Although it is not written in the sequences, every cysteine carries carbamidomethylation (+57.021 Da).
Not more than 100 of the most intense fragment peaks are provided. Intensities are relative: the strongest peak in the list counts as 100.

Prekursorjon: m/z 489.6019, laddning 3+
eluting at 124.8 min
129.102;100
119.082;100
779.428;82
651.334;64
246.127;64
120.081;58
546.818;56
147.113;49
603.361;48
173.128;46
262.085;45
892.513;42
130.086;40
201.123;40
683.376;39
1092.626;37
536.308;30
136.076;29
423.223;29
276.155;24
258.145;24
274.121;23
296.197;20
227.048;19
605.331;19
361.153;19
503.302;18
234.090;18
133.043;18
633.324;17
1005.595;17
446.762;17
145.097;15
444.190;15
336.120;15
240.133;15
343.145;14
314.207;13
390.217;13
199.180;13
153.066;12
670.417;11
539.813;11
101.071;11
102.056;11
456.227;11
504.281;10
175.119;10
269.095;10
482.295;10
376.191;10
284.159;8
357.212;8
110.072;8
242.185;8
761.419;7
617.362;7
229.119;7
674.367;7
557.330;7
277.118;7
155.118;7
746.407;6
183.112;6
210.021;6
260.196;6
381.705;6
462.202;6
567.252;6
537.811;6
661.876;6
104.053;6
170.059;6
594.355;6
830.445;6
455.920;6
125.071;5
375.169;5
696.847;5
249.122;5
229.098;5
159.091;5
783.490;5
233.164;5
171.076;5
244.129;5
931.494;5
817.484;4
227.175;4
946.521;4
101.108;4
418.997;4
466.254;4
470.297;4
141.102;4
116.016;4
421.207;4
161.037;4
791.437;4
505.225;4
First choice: TCLSLIKDLFEK
P(correct): 0.99
Other candidates: none
Mods: only the fixed ones; Molecular formula: C66H111N15O20S; Precursor error: -0.8 ppm; Share of listed intensity explained: 74%; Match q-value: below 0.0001; Protein match: Tetraspanin-8 (Tspan8, Q8R3G9); Protein's organism: Mus musculus; Neutral mass: 1465.784 Da; Order not shown by the fragments: none
Fragment annotation:
* 129.102 = y1-H2O
* 779.428 = y6
* 651.334 = y5
* 246.127 = int. CL-CO
* 120.081 = F immonium
* 546.818 = y9++
* 147.113 = y1
* 603.361 = y10++
* 173.128 = int. LS-CO
* 262.085 = b2
* 892.513 = y7
* 130.086 = y1-NH3
* 201.123 = int. LS
* 683.376 = y11++
* 1092.626 = y9
* 536.308 = y4
* 423.223 = y3
* 276.155 = y2
* 258.145 = y2-H2O
* 274.121 = int. CL
* 296.197 = int. LSL-H2O
* 361.153 = int. CLS
* 503.302 = y8++
* 234.090 = a2
* 133.043 = C(cam) immonium
* 633.324 = y5-H2O
* 1005.595 = y8
* 446.762 = y7++
* 444.190 = b4-H2O
* 343.145 = int. CLS-H2O
* 314.207 = int. LSL
* 390.217 = y6++
* 199.180 = int. LI-CO
* 102.056 = E immonium
* 504.281 = int. KDLF
* 357.212 = int. IKD
* 242.185 = int. IK
* 761.419 = y6-H2O
* 229.119 = int. DL
* 674.367 = y11-H2O++
* 277.118 = int. FE
* 183.112 = int. LS-H2O
* 381.705 = y6-NH3++
* 462.202 = b4
* 537.811 = y9-H2O++
* 594.355 = y10-H2O++
* 455.920 = y11+++
* 375.169 = b3
* 249.122 = int. FE-CO
* 244.129 = int. KD
* 931.494 = b8
* 227.175 = int. LI
* 101.108 = K immonium
* 466.254 = b8++
* 470.297 = int. LIKD

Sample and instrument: Sample from Mus musculus. The sample was digested using trypsin.